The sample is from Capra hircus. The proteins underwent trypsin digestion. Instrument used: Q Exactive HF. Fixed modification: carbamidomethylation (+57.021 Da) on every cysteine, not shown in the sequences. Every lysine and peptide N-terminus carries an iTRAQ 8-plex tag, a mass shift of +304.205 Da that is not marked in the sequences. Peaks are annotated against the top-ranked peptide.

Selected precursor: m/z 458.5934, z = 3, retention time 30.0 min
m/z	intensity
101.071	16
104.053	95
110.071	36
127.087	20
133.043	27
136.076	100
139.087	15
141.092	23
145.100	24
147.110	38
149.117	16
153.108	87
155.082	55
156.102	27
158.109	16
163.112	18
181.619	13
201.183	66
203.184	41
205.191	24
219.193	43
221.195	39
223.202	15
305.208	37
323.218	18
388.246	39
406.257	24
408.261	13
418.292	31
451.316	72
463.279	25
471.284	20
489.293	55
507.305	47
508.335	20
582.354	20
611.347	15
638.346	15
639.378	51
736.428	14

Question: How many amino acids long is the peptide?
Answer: Residues: 7.

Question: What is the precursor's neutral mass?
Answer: Taking the proton mass 1.00728 off the m/z and then multiplying by 3 gives 1372.758 Da.

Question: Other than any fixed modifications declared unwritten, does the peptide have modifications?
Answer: Negative.

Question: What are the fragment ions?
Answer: 104.05 is immonium M, 451.32 is y(1), 489.29 is b(2)-H2O, 639.38 is y(3), 507.31 is b(2), 305.21 is tag ion, 406.26 is b(1), 582.35 is y(2), 638.35 is b(3), 736.43 is y(4)

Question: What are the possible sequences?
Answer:
- TTMPGMK - almost certain